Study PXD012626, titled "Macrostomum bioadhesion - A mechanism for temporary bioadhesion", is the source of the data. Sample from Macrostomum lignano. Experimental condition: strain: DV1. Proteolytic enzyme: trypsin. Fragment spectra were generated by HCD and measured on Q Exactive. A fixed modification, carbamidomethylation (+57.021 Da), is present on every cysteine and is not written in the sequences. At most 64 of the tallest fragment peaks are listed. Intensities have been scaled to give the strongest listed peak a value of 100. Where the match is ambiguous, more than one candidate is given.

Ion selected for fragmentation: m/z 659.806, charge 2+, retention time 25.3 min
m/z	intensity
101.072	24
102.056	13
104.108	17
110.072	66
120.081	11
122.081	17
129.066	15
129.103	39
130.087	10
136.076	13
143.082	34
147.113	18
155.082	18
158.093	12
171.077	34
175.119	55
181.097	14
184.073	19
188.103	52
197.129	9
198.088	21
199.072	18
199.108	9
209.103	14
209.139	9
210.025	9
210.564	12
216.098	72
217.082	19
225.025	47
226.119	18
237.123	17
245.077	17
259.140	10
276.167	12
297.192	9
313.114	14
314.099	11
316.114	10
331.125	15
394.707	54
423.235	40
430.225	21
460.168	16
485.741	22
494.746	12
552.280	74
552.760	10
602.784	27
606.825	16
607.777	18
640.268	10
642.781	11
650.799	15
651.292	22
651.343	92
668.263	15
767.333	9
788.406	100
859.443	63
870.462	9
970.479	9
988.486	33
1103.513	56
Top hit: NTDEAHVEFTR
Match probability: 0.99
PTMs: none | Bonds covered: 10 of 10 | Neutral mass: 1317.597 Da
What each peak is: immonium E 102.056 | immonium H 110.072 | immonium F 120.081 | y1-NH3 158.093 | y1 175.119 | a2 188.103 | b2-H2O 198.088 | b2-NH3 199.072 | AH internal 209.103 | b2 216.098 | TD internal 217.082 | DE internal 245.077 | y2-NH3 259.140 | y2 276.167 | b3-H2O 313.114 | b3-NH3 314.099 | DEA internal 316.114 | b3 331.125 | y6^2 394.707 | y3 423.235 | y7^2 430.225 | b4 460.168 | y8-H2O^2 485.741 | y8^2 494.746 | y4 552.280 | y10^2 602.784 | a6 640.268 | p-H2O^2 650.799 | p-NH3^2 651.292 | y5 651.343 | b6 668.263 | b7 767.333 | y6 788.406 | y7 859.443 | y8-H2O 970.479 | y8 988.486 | y9 1103.513